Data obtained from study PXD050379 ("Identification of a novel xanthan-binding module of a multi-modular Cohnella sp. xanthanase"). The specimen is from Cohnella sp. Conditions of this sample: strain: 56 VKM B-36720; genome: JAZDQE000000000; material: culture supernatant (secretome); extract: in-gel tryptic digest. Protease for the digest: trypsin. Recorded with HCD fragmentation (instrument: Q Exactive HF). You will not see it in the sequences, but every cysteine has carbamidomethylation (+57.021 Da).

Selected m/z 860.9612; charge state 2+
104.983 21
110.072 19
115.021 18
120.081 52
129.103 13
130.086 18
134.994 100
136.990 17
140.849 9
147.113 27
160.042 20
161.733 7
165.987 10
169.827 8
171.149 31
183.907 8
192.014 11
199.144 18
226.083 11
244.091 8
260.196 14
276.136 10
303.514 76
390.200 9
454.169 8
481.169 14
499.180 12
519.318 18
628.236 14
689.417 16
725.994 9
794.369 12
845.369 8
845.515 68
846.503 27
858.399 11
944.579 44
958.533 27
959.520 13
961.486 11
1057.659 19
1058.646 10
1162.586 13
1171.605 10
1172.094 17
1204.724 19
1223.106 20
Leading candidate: ENEGSFLVGVVAGLTTK (confidence 99%)
Chemical formula: C76H125N19O26
Calculated monoisotopic mass: 1719.9043 Da
Explained intensity: 35%
Order not fixed by the main ion series: E1-N2, E3-S5, G9-V10, V11-A12, G13-T16
Ion assignments:
- imm. F, 120.08
- y1-18, 129.10
- y1-17, 130.09
- y1, 147.11
- b2-18, 226.08
- b2, 244.09
- b5-18, 499.18
- y5, 519.32
- y7, 689.42
- y9, 845.52
- b8-18, 858.40
- y10, 944.58
- y11, 1057.66
- y12, 1204.72